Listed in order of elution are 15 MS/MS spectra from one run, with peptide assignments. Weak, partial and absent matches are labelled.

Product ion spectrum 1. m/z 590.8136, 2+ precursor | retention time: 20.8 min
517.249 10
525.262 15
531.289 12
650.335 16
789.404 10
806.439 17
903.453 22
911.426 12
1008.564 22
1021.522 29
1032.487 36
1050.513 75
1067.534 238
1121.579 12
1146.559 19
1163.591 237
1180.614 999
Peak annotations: none
Peptide candidates: none found
Observed mass: 1179.613 Da

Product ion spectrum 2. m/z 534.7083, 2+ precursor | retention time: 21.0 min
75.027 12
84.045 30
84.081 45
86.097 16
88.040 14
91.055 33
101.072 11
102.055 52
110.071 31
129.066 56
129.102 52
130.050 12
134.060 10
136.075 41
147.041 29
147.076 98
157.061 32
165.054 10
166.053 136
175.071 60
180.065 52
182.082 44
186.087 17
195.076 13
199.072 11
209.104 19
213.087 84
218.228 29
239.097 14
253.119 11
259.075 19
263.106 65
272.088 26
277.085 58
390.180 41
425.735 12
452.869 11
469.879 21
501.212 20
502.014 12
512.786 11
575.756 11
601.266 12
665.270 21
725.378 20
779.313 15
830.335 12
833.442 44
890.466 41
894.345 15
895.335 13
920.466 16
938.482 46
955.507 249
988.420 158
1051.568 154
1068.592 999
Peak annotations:
- 84.045: immonium Q-NH3
- 88.040: immonium D
- 101.072: immonium Q
- 110.071: immonium H
- 136.075: immonium Y
- 147.076: a2+
- 157.061: b2-H2O+
- 175.071: b2+
- 182.082: y1+
- 253.119: y2+
- 272.088: b3-H2O+
- 390.180: y3+
- 501.212: y4-NH3+
- 665.270: y5+
- 779.313: y6+
- 894.345: y7+
Peptide candidates:
- SSDNM(+15.99)QHAY: 90%
Monoisotopic mass: 1067.3978 Da | Bonds covered: 6 of 8 | Taxon: Homo sapiens | Observed mass: 1067.402 Da

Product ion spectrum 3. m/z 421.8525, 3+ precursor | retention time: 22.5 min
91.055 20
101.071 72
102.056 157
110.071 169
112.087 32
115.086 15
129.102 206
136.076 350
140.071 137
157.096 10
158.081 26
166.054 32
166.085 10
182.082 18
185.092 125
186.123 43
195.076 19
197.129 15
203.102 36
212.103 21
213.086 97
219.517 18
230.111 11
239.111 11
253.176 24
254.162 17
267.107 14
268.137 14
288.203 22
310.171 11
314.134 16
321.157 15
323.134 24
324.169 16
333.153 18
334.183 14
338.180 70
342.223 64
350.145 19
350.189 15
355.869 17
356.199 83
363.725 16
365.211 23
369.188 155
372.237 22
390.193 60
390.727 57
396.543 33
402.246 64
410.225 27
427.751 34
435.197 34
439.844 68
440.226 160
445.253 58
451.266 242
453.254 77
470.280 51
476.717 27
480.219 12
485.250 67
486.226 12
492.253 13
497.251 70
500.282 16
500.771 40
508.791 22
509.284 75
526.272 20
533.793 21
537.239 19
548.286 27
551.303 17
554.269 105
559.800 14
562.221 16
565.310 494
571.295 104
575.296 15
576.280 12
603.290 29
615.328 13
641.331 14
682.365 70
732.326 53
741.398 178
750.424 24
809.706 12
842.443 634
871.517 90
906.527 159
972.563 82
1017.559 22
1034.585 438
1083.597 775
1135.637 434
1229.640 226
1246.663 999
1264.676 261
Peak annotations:
- 101.071: immonium Q
- 102.056: immonium E
- 110.071: immonium H
- 112.087: immonium R-NH3
- 136.076: immonium Y
- 166.054: y1+
- 212.103: b4-NH3++
- 254.162: b2+
- 369.188: b3+
- 435.197: b7++
- 440.226: b4+
- 476.717: b8-H2O++
- 575.296: a5+
- 603.290: b5+
- 732.326: b6+
Peptide candidates:
- RPDAYEHTQM(+15.99): 90%
Monoisotopic mass: 1262.5350 Da | Bonds covered: 7 of 9 | Taxon: Homo sapiens | Observed mass: 1262.536 Da

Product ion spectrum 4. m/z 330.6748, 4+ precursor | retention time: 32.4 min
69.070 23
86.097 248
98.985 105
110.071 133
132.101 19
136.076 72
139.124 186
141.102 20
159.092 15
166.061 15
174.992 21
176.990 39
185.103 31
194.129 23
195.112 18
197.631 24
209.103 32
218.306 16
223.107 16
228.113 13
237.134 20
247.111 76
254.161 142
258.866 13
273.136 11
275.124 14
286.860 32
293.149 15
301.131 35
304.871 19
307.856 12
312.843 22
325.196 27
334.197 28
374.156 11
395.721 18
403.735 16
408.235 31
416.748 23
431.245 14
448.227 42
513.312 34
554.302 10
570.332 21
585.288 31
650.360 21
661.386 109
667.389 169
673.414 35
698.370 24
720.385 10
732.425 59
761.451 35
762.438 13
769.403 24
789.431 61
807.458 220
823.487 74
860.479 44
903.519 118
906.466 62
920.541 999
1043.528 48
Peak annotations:
- 86.097: immonium L/I
- 110.071: immonium H
- 136.076: immonium Y
- 159.092: immonium W
- 293.149: y4++
- 448.227: y3+
- 585.288: y4+
- 698.370: y5+
- 769.403: y6+
- 906.466: y7+
- 1043.528: y8+
Peptide candidates:
- IYHHALHSRW: 99%
Monoisotopic mass: 1318.6683 Da | Bonds covered: 6 of 9 | Observed mass: 1318.670 Da

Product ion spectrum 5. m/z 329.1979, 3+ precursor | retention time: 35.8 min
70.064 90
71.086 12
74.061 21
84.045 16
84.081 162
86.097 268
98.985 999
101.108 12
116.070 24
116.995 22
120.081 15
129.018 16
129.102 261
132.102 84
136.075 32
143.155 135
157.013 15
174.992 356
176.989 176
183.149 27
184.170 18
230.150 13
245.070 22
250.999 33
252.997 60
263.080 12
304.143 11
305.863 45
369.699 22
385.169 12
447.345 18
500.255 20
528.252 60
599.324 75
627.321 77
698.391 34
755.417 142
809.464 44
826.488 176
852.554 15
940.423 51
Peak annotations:
- 84.045: immonium E-H2O
- 84.081: immonium K-NH3
- 86.097: immonium L/I
- 101.108: a1+
- 132.102: y1+
- 369.699: b7-NH3++
- 755.417: b7+
Peptide candidates:
- KVGAERNVL: 90%
Monoisotopic mass: 984.5716 Da | Bonds covered: 2 of 8 | Taxon: Homo sapiens | Observed mass: 984.572 Da

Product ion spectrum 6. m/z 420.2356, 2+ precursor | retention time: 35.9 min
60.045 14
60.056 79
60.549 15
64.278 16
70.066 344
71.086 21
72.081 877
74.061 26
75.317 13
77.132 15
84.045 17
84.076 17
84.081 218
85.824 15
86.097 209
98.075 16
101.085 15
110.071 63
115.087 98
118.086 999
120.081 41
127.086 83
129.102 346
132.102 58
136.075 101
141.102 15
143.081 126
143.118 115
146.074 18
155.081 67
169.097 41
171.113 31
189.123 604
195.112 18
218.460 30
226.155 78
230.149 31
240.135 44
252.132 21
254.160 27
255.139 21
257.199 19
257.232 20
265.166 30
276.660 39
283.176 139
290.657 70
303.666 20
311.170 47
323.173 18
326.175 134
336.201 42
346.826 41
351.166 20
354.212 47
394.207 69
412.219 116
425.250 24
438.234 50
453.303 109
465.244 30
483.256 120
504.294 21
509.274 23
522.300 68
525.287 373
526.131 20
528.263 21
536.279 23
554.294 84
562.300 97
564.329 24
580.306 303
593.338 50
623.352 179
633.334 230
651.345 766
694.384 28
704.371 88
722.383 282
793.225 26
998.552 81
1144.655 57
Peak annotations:
- 70.066: immonium P
- 72.081: immonium V
- 84.045: immonium E-H2O
- 84.081: immonium K-NH3
- 115.087: int(AA-CO)
- 118.086: y1+
- 127.086: a2+
- 141.102: int(PA-CO)
- 143.081: int(AA)
- 155.081: b2+
- 169.097: int(PA)
- 171.113: y2-H2O+
- 189.123: y2+
- 226.155: int(PK)
- 240.135: int(PAA)
- 255.139: b5++
- 265.166: b3-H2O+
- 283.176: b3+
- 290.657: b6++
- 311.170: int(PAAA)
- 326.175: b7++
- 394.207: b4-H2O+
- 412.219: b4+
- 509.274: b5+
- 562.300: b6-H2O+
- 580.306: b6+
- 623.352: a7+
- 633.334: b7-H2O+
- 651.345: b7+
- 694.384: a8+
- 704.371: b8-H2O+
- 722.383: b8+
Peptide candidates:
- GPKEPAAAV: 99%
Monoisotopic mass: 838.4549 Da | Bonds covered: 7 of 8 | Taxon: Homo sapiens | Observed mass: 838.457 Da

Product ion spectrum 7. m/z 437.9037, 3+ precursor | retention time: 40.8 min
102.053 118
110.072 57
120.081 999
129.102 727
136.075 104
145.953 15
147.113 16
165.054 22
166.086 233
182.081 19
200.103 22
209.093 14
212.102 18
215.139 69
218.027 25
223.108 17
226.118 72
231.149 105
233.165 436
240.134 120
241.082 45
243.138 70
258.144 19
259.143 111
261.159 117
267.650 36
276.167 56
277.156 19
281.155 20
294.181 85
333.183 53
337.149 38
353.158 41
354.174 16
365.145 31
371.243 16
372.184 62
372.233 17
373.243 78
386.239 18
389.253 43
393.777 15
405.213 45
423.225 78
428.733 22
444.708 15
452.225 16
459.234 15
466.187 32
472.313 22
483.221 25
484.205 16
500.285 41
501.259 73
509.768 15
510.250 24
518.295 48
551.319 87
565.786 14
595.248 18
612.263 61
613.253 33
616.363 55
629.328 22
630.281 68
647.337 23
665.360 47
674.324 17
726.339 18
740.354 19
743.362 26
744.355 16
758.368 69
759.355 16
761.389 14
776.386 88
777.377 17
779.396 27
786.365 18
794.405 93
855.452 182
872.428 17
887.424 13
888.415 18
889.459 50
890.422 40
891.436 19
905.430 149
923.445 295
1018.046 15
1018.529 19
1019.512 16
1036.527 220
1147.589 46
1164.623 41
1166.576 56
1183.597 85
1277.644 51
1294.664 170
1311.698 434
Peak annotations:
- 102.053: immonium E
- 120.081: immonium F
- 166.086: y1+
- 233.165: int(FI-CO)
- 240.134: int(KE-H2O)
- 258.144: int(KE)
- 259.143: b2-NH3+
- 261.159: int(FI)
- 267.650: y4-NH3++
- 276.167: b2+
- 277.156: y2-NH3+
- 294.181: y2+
- 333.183: y5++
- 371.243: b3-H2O+
- 372.184: b6-H2O++
- 372.233: b3-NH3+
- 386.239: int(KEK)
- 389.253: b3+
- 405.213: y3-H2O+
- 423.225: y3+
- 500.285: b4-H2O+
- 509.768: b8++
- 510.250: y8-NH3++
- 518.295: b4+
- 551.319: y4+
- 629.328: b5-H2O+
- 647.337: b5+
- 665.360: y5+
- 743.362: b6-H2O+
- 744.355: b6-NH3+
- 761.389: b6+
- 776.386: y6-H2O+
- 777.377: y6-NH3+
- 794.405: y6+
- 905.430: y7-H2O+
- 923.445: y7+
- 1018.529: b8+
- 1019.512: y8-NH3+
- 1036.527: y8+
- 1166.576: y9-NH3+
- 1183.597: y9+
- 1311.698: parent+
Peptide candidates:
- KFIEENKEKF: 99%
Monoisotopic mass: 1310.6871 Da | Bonds covered: 9 of 9 | Taxon: Homo sapiens | Observed mass: 1310.689 Da

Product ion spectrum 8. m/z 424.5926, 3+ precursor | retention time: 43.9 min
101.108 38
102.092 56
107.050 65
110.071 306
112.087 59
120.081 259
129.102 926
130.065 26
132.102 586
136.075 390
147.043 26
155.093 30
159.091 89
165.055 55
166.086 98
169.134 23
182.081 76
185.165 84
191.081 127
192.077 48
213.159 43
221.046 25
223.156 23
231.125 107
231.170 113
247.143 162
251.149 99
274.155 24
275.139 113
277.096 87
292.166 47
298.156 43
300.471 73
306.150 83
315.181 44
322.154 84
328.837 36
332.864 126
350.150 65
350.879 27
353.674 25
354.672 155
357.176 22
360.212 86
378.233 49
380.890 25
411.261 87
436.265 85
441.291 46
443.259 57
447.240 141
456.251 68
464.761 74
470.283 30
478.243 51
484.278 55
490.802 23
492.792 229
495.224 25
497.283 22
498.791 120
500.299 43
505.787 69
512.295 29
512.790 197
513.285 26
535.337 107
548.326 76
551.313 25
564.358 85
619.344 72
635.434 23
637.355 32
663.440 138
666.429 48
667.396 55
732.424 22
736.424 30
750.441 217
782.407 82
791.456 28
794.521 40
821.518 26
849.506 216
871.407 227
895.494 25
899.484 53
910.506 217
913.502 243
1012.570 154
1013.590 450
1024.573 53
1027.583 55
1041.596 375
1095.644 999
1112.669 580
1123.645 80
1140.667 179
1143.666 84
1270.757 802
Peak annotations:
- 101.108: a1+
- 110.071: immonium H
- 132.102: y1+
- 136.075: immonium Y
- 159.091: immonium W
- 213.159: y2-H2O+
- 231.170: y2+
- 274.155: b2-H2O+
- 275.139: b2-NH3+
- 292.166: b2+
- 436.265: int(GKHL)
- 456.251: b7-NH3++
- 464.761: b7++
- 478.243: b3+
- 490.802: y8++
- 500.299: int(WKGK)
- 512.295: b8-H2O++
- 512.790: b8-NH3++
- 666.429: y6+
- 791.456: b6+
- 794.521: y7+
- 910.506: b7-H2O+
- 1024.573: b8-NH3+
- 1041.596: b8+
- 1112.669: a9+
- 1123.645: b9-NH3+
- 1140.667: b9+
- 1143.666: y9+
Peptide candidates:
- KYWKGKHLVL: 99%
Monoisotopic mass: 1270.7550 Da | Bonds covered: 8 of 9 | Taxon: Homo sapiens | Observed mass: 1270.756 Da

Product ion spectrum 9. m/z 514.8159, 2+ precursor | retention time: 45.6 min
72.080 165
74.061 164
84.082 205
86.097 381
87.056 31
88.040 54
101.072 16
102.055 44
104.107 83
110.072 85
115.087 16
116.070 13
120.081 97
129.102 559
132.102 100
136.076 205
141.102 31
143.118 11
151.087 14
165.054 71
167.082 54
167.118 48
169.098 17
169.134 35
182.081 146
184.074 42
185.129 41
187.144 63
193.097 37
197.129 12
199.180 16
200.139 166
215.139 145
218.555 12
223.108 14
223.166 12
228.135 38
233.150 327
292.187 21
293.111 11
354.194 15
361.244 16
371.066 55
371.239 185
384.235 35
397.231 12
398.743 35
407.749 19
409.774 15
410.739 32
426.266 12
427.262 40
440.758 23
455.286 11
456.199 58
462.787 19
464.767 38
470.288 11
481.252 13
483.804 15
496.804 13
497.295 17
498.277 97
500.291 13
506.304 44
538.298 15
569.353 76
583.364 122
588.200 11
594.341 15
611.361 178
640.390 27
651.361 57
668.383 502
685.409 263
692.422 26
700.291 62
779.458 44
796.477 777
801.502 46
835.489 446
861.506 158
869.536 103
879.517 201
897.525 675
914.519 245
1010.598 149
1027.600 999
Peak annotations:
- 74.061: immonium T
- 84.082: immonium K-NH3
- 86.097: immonium L/I
- 87.056: a1+
- 132.102: y1+
- 200.139: a2+
- 215.139: y2-H2O+
- 228.135: b2+
- 233.150: y2+
- 361.244: y3+
- 384.235: b3+
- 398.743: b7++
- 481.252: b4-NH3+
- 498.277: b4+
- 506.304: parent-NH3++
- 583.364: a5+
- 594.341: b5-NH3+
- 611.361: b5+
- 640.390: a6+
- 651.361: b6-NH3+
- 668.383: b6+
- 779.458: b7-NH3+
- 796.477: b7+
- 869.536: a8+
- 879.517: b8-H2O+
- 897.525: b8+
Peptide candidates:
- NIRNIGKTL: 99%
Monoisotopic mass: 1027.6138 Da | Bonds covered: 7 of 8 | Taxon: Homo sapiens | Observed mass: 1027.617 Da

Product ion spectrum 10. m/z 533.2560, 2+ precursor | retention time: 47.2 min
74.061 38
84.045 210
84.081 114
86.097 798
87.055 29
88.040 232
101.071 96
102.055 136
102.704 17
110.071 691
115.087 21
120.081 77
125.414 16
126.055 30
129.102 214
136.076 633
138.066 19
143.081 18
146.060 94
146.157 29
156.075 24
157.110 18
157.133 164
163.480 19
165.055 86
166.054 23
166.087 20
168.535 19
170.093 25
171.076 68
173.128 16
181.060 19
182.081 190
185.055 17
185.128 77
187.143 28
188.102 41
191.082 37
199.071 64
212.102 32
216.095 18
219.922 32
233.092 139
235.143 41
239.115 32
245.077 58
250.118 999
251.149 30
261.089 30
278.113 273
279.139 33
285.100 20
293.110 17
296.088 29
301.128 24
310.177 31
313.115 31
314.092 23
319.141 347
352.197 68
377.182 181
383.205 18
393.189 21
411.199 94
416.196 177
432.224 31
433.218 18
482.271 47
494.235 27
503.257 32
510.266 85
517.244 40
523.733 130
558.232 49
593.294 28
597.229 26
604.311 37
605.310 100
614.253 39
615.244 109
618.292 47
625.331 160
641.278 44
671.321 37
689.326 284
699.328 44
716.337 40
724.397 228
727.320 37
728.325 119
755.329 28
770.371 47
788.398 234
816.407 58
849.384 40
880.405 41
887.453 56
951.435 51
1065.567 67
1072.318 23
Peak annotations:
- 74.061: immonium T
- 86.097: immonium L/I
- 87.055: a1+
- 110.071: immonium H
- 136.076: immonium Y
- 239.115: int(TH)
- 250.118: a2+
- 261.089: b2-NH3+
- 278.113: b2+
- 279.139: y2+
- 285.100: int(HM(+15.99))
- 352.197: y3-CH4SO+
- 377.182: b3+
- 411.199: int(ATTH)
- 416.196: y3+
- 517.244: y4+
- 618.292: y5+
- 625.331: y6-CH4SO+
- 671.321: y6-H2O+
- 689.326: y6+
- 724.397: y7-CH4SO+
- 788.398: y7+
Peptide candidates:
- NYVATTHM(+15.99)I: 99%
Monoisotopic mass: 1064.4961 Da | Bonds covered: 6 of 8 | Taxon: Homo sapiens | Observed mass: 1064.497 Da

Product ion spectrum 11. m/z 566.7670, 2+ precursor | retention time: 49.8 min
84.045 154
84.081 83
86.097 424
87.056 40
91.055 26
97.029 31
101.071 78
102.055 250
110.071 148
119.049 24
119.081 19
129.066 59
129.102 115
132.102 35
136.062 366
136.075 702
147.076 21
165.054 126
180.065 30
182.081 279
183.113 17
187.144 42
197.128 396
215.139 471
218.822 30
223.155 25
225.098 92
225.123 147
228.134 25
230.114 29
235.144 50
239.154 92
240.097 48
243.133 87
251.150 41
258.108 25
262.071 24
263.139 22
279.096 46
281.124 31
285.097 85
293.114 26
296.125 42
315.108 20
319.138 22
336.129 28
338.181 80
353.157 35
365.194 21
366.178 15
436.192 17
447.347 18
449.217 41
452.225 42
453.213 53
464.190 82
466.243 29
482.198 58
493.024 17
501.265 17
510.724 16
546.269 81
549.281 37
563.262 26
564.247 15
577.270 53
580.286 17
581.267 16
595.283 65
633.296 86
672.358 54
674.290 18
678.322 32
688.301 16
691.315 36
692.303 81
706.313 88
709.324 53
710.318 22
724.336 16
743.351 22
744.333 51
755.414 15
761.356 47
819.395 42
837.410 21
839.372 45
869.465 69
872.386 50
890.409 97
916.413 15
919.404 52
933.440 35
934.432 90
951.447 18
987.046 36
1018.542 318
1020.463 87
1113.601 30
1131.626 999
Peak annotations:
- 84.045: immonium E-H2O
- 86.097: immonium L/I
- 87.056: immonium N
- 101.071: immonium Q
- 102.055: a1+
- 110.071: immonium H
- 136.075: immonium Y
- 182.081: y1+
- 215.139: a2+
- 225.123: b2-H2O+
- 243.133: b2+
- 279.096: y2-NH3+
- 296.125: y2+
- 338.181: int(SHI)
- 353.157: int(QSH)
- 365.194: int(HIN)
- 452.225: int(SHIN)
- 466.243: int(QSHI)
- 482.198: int(EQSH)
- 546.269: y4+
- 633.296: y5+
- 706.313: b6-H2O+
- 724.336: b6+
- 743.351: y6-H2O+
- 744.333: y6-NH3+
- 761.356: y6+
- 819.395: b7-H2O+
- 837.410: b7+
- 872.386: y7-H2O+
- 890.409: y7+
- 933.440: b8-H2O+
- 934.432: b8-NH3+
- 951.447: b8+
Peptide candidates:
- ELEQSHINY: 99%
Monoisotopic mass: 1131.5197 Da | Bonds covered: 7 of 8 | Taxon: Homo sapiens | Observed mass: 1131.519 Da

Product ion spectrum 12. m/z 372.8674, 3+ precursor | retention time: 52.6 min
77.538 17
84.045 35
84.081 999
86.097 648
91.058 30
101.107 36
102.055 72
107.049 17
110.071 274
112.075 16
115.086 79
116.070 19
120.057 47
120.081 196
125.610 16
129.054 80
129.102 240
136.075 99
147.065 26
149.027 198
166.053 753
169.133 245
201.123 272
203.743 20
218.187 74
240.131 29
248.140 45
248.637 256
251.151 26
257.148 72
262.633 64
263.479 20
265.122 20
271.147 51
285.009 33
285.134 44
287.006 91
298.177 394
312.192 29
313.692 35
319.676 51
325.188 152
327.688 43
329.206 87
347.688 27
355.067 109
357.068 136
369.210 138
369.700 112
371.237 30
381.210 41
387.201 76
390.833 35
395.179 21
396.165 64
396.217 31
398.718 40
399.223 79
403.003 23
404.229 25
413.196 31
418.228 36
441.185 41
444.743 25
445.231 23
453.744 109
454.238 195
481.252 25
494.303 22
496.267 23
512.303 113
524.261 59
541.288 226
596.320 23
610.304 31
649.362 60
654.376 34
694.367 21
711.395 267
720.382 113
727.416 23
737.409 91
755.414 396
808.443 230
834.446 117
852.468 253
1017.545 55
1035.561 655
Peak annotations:
- 84.045: immonium Q-NH3
- 84.081: immonium K-NH3
- 86.097: immonium L/I
- 101.107: a1+
- 102.055: y1-CH4SO+
- 110.071: immonium H
- 120.081: b2-H2O++
- 166.053: y1+
- 201.123: y2-CH4SO+
- 240.131: b2-NH3+
- 262.633: b4-NH3++
- 265.122: y2+
- 271.147: b4++
- 298.177: y3-CH4SO+
- 312.192: int(LTP)
- 327.688: b5++
- 369.210: b6-H2O++
- 369.700: b6-NH3++
- 387.201: b3-NH3+
- 399.223: y4-CH4SO+
- 404.229: b3+
- 413.196: int(QFH)
- 418.228: b7-NH3++
- 512.303: y5-CH4SO+
- 524.261: b4-NH3+
- 541.288: b4+
- 649.362: y6-CH4SO+
- 654.376: b5+
- 737.409: b6-H2O+
- 755.414: b6+
- 852.468: b7+
Peptide candidates:
- KQFHLTPVM(+15.99): 99%
Monoisotopic mass: 1115.5798 Da | Bonds covered: 6 of 8 | Taxon: Homo sapiens | Observed mass: 1115.580 Da

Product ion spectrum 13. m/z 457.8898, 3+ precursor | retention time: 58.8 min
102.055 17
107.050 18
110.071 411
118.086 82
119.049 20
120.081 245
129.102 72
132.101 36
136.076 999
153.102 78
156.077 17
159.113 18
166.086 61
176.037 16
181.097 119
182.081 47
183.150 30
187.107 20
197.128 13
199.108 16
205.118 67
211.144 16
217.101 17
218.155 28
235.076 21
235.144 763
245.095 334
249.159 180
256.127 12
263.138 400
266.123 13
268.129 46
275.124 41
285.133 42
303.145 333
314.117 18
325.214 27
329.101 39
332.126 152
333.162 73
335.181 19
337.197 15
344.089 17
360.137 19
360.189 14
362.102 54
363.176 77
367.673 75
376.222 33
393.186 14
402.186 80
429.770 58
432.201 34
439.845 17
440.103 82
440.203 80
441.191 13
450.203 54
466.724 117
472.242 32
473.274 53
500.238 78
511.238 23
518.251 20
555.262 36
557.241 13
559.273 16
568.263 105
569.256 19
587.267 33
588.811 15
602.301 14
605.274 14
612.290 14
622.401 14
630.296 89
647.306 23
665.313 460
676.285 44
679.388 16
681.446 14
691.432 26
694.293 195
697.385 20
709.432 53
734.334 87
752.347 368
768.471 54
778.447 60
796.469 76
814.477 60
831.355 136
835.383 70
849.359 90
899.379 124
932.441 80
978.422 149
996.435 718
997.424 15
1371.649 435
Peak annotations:
- 110.071: immonium H
- 120.081: immonium F
- 136.076: immonium Y
- 166.086: y1+
- 183.150: int(IP-CO)
- 211.144: int(IP)
- 217.101: int(PM(+15.99)-CO)
- 235.076: int(M(+15.99)S)
- 235.144: a2+
- 245.095: int(PM(+15.99))
- 256.127: y4++
- 263.138: b2+
- 266.123: int(GAH)
- 275.124: int(HH)
- 285.133: y2-H2O+
- 303.145: y2+
- 314.117: int(PM(+15.99)S-H2O)
- 332.126: int(PM(+15.99)S)
- 333.162: y6++
- 363.176: int(PGAH)
- 367.673: y7-H2O++
- 376.222: b3+
- 440.203: y3+
- 441.191: y8-H2O++
- 473.274: b4+
- 500.238: int(PGAHH)
- 511.238: y4+
- 555.262: y10++
- 557.241: int(PM(+15.99)SPGA)
- 568.263: y5+
- 602.301: b5-H2O+
- 665.313: y6+
- 734.334: y7-H2O+
- 752.347: y7+
- 835.383: y8-CH4SO+
- 899.379: y8+
- 932.441: y9-CH4SO+
- 978.422: y9-H2O+
- 996.435: y9+
- 1371.649: parent+
Peptide candidates:
- VYIPM(+15.99)SPGAHHF: 99%
Monoisotopic mass: 1370.6441 Da | Bonds covered: 10 of 11 | Taxon: Homo sapiens | Observed mass: 1370.648 Da

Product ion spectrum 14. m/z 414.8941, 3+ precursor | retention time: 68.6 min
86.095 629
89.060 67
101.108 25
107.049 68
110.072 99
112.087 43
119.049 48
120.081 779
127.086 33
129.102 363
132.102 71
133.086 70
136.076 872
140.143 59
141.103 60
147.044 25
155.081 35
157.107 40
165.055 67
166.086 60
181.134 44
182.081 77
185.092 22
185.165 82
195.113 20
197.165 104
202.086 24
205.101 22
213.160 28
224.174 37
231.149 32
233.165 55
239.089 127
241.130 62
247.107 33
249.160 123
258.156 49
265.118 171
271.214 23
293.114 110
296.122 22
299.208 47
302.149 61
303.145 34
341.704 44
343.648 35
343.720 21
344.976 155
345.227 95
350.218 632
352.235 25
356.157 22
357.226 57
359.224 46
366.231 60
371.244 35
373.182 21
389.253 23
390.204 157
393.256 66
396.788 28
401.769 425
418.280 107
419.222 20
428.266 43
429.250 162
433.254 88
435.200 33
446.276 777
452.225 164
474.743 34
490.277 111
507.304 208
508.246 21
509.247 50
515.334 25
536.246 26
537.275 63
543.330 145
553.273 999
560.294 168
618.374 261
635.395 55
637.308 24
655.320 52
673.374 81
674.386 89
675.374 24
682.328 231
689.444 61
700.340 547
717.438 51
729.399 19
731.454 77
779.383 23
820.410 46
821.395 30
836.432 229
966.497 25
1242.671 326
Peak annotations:
- 86.095: immonium L/I
- 101.108: a1+
- 112.087: immonium R-NH3
- 120.081: immonium F
- 127.086: int(GP-CO)
- 136.076: immonium Y
- 155.081: int(GP)
- 182.081: y1+
- 224.174: b2-H2O+
- 258.156: int(TR)
- 296.122: y2+
- 302.149: int(FGP)
- 371.244: b3-H2O+
- 389.253: b3+
- 418.280: a4+
- 428.266: b4-H2O+
- 429.250: b4-NH3+
- 435.200: y3-NH3+
- 446.276: b4+
- 452.225: y3+
- 515.334: a5+
- 536.246: y4-NH3+
- 543.330: b5+
- 553.273: y4+
- 673.374: b6-NH3+
- 682.328: y5-H2O+
- 700.340: y5+
- 779.383: y6-H2O+
Peptide candidates:
- KLFGPFTRNY: 99%
Monoisotopic mass: 1241.6557 Da | Bonds covered: 7 of 9 | Taxon: Homo sapiens | Observed mass: 1241.660 Da

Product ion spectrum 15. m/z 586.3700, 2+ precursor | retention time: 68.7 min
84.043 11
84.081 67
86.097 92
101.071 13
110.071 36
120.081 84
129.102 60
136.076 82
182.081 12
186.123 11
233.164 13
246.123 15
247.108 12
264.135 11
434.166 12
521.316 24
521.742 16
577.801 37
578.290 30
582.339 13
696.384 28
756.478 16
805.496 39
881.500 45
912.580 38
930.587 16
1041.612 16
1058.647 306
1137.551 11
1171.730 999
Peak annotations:
- 84.043: immonium Q-NH3
- 86.097: immonium L/I
- 101.071: immonium Q
- 136.076: immonium Y
- 521.316: y8-NH3++
- 756.478: b6+
- 805.496: y6+
- 912.580: b7+
- 1041.612: y8-NH3+
- 1058.647: y8+
- 1171.730: parent+
Peptide candidates:
- IPRYIIRQL: 99%
Monoisotopic mass: 1170.7237 Da | Bonds covered: 4 of 8 | Taxon: Homo sapiens | Observed mass: 1170.725 Da

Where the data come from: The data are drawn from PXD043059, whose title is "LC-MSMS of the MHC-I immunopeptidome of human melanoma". Taxon: Homo sapiens. Sample details: extract: MHC class I immunoprecipitated peptides. Protease: none. Instrument = orbitrap.